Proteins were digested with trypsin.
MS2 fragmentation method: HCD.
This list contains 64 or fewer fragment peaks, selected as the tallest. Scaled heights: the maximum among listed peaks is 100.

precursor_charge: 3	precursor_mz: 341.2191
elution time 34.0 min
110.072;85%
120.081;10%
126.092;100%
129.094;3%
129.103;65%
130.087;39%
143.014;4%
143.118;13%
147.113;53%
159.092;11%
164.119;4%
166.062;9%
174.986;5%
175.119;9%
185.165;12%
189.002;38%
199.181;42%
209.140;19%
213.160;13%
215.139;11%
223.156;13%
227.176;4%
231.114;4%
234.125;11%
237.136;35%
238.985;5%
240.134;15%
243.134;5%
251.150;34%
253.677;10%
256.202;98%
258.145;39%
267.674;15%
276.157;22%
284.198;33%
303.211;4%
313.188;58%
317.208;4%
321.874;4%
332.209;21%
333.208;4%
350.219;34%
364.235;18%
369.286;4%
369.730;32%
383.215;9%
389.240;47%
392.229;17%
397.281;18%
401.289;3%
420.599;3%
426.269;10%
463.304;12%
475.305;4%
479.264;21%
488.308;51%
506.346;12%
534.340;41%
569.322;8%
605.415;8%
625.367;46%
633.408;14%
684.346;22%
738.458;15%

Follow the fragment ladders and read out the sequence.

With a charge of 3+, the precursor at m/z 341.2191 amounts to 1020.635 Da as a neutral molecule.

y series from the C-terminal end, starting value H2O + H+ (19.018):
y1 147.113: +128.095 = K
y2 276.157: +129.044 = E
y3 389.240: +113.083 = L/I
y4 488.308: +99.068 = V
y5 625.367: +137.059 = H
y6 738.458: +113.091 = L/I
From the end of the y ladder to the whole peptide (MH+): 283.18 = a gap (residues unknown)

b series, N-terminal residue first, counted from a proton (1.007):
b(n) 284.198: +283.191 = a gap (residues unknown)
b(n) 397.281: +113.083 = L/I
b(n) 534.340: +137.059 = H
b(n) 633.408: +99.068 = V
MH+ minus water minus the last b ion: 370.22 = a gap (residues unknown)

Putting the steps together: <gap 283.191>LHVLEK. This is not a full sequence. I and L are not distinguished.

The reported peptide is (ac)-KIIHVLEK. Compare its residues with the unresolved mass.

- (ac)-KI: calculated 283.190, observed 283.191
Peptide mass: 1020.633 Da (calculated).

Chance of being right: 98%
Peak labels: imm(H) = 110.072, y1-H2O = 129.103, y1-NH3 = 130.087, a1 = 143.118, y1 = 147.113, int. VL-CO = 185.165, int. II-CO = 199.181, int. HV-CO = 209.140, int. VL = 213.160, int. LE-CO = 215.139, int. IH-CO = 223.156, int. II = 227.176, int. HV = 237.136, int. LE = 243.134, int. IH = 251.150, a2 = 256.202, y2-H2O = 258.145, b4^2 = 267.674, y2 = 276.157, b2 = 284.198, y5^2 = 313.188, b5^2 = 317.208, int. IHV = 350.219, int. IIH = 364.235, a3 = 369.286, y6^2 = 369.730, y3 = 389.240, b3 = 397.281, y7^2 = 426.269, int. IIHV = 463.304, int. HVLE = 479.264, y4 = 488.308, a4 = 506.346, b4 = 534.340, a5 = 605.415, y5 = 625.367, b5 = 633.408, y6 = 738.458